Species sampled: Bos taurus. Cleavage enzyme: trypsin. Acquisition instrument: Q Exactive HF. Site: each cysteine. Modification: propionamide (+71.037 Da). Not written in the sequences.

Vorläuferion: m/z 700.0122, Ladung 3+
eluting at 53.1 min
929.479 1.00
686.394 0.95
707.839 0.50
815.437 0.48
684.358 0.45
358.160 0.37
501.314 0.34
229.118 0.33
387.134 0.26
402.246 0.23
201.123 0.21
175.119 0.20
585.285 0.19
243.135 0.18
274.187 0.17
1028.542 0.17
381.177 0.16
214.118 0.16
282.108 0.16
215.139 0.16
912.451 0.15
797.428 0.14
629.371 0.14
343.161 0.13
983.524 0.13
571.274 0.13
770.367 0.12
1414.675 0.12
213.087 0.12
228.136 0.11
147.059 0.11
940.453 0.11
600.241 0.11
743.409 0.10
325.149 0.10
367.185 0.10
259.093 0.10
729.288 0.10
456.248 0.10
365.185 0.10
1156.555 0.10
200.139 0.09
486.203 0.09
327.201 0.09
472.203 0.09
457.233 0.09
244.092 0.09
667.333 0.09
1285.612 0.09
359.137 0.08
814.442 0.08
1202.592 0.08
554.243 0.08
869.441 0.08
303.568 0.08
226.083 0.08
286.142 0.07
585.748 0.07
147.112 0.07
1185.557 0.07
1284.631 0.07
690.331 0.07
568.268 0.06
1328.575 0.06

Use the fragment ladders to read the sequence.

The precursor m/z of 700.0122 at charge 3+ translates to a neutral mass of 2097.015 Da.

y ions read from the C-terminal end; the starting point is water plus a proton (19.018):
y1 175.119: +156.101 = R
y2 274.187: +99.068 = V
y3 402.246: +128.059 = Q
y4 501.314: +99.068 = V
y5 629.371: +128.057 = Q
y6 686.394: +57.023 = G
y7 815.437: +129.043 = E
y8 929.479: +114.042 = N
y9 1028.542: +99.063 = V
y10 1202.592: +174.050 = C(+71.04)
y12 1414.675: +212.083 = a gap that fits D + P (order open)
Interval from the last y ion to the full peptide (MH+): 683.35 = a gap that this step does not resolve

Start at 1.007 (a proton) and follow the b series from the N-terminus:
b2 229.118: +228.111 = a gap that fits D + L/I, or E + V, or M + P (order open)
b3 358.160: +129.042 = E
b4 457.233: +99.073 = V
b5 571.274: +114.041 = N
b6 684.358: +113.084 = L/I

Combined: <gap 228.111>EVNL<gap 212.083>CVNEGQVQVR. These steps give only the mass of each gap. L = Leu or Ile.

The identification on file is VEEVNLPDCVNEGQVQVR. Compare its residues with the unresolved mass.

The gap of 228.111 is VE, calculated 228.111.
The gap of 212.083 is PD, calculated 212.080.
Calculated mass 2097.016 Da; observed 2097.015 Da.

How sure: 99%
Identified fragments: y(1) = 175.119, NL-CO internal = 200.139, a(2) = 201.123, PD internal = 213.087, VN internal = 214.118, NE-H2O internal = 226.083, NL internal = 228.136, b(2) = 229.118, NE internal = 244.092, EE internal = 259.093, y(2) = 274.187, EVN-H2O internal = 325.149, VNL internal = 327.201, EVN internal = 343.161, b(3) = 358.160, PDC internal = 387.134, y(3) = 402.246, EVNL internal = 456.248, b(4) = 457.233, EEVN internal = 472.203, PDCV internal = 486.203, y(4) = 501.314, b(5)-NH3 = 554.243, b(5) = 571.274, PDCVN internal = 600.241, y(5) = 629.371, b(6)-NH3 = 667.333, b(6) = 684.358, y(6) = 686.394, y(12)(2+) = 707.839, PDCVNE internal = 729.288, y(7)-H2O = 797.428, y(7) = 815.437, y(8)-NH3 = 912.451, y(8) = 929.479, y(9) = 1028.542, y(10)-NH3 = 1185.557, y(10) = 1202.592, y(12) = 1414.675